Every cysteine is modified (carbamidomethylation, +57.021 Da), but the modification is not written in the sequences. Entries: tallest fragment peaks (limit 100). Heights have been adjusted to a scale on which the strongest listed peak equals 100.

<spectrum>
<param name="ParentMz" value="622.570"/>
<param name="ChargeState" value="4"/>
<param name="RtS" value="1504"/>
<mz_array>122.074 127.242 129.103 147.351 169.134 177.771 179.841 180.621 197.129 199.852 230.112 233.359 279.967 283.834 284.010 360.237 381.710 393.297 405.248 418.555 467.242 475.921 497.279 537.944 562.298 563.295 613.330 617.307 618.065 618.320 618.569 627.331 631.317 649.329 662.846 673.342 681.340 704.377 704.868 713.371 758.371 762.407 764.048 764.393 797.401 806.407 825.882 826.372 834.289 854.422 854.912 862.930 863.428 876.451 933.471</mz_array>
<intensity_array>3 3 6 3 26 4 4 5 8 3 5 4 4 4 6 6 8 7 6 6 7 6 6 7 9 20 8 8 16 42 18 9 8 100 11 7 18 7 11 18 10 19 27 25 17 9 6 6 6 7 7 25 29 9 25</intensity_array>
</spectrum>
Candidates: {"PVKNKEINSDQATQGNISSDRGK picked at isotope +1": "probable"}
Mods: none; Monoisotopic mass: 2485.2521 Da; Backbone bonds with an ion: 12 of 22; Protein: Sister chromatid cohesion protein PDS5 homolog A (PDS5A, Q29RF7); Protein positions: 1215-1237; Taxon: Homo sapiens; Precursor neutral mass: 2486.251 Da (M+1 peak)
Peak assignments:
y3: 360.237
y3^2: 180.621
y5: 562.298
y6: 649.329
y7: 762.407
y7^2: 381.710
y8: 876.451
y9: 933.471
y9^2: 467.242
y12^2: 617.307
y13^2: 681.340
y21^3: 764.048
b2: 197.129
b7^2: 405.248
b10^2: 563.295
b11^2: 627.331
b11^3: 418.555
b12^2: 662.846
b13^2: 713.371
b13^3: 475.921
b16^2: 862.930
b17^3: 613.330
y1-18: 129.103
y6-18: 631.317
b9-17^2: 497.279
b11-18^2: 618.320
b13-18^2: 704.377
b13-17^2: 704.868
b15-17^2: 797.401
b16-17^2: 854.422
a2: 169.134
precursor-17^4: 618.065
TQ internal: 230.112
b16^2 M+1: 863.428

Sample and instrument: The sample was sourced from Homo sapiens. Fragmented using HCD.